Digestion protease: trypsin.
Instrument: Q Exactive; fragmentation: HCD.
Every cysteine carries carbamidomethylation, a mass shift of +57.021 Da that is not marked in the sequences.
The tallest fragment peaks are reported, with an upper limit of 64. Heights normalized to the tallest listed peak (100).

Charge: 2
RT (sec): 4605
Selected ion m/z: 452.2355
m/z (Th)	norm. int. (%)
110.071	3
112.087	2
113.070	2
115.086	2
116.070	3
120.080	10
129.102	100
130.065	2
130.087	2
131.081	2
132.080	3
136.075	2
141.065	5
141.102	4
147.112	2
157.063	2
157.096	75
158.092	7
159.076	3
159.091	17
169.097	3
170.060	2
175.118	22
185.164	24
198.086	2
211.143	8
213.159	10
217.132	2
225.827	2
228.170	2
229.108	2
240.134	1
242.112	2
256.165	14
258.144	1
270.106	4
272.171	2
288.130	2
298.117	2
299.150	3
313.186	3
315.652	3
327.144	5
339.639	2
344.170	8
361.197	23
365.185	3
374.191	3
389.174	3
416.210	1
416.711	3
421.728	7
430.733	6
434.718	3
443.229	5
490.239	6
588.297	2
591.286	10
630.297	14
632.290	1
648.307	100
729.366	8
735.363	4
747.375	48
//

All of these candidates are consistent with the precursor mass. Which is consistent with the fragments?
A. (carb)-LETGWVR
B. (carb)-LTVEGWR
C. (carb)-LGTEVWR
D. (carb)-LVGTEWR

(D)

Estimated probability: 85%
Explained peaks: y1 = 175.118 | y2 = 361.197 | y3 = 490.239 | y4 = 591.286 | y5 = 648.307 | y6 = 747.375 | y6^2 = 374.191 | b1 = 157.096 | b2 = 256.165 | b3 = 313.186 | y1-NH3 = 158.092 | y2-NH3 = 344.170 | y5-H2O = 630.297 | y5-H2O^2 = 315.652 | y6-H2O^2 = 365.185 | a1 = 129.102 | a2 = 228.170 | precursor-H2O^2 = 443.229 | GT-CO internal = 131.081 | GT-H2O internal = 141.065 | GT internal = 159.076 | VGT-H2O internal = 240.134 | VGT internal = 258.144 | imm. R-NH3 = 112.087 | imm. W = 159.091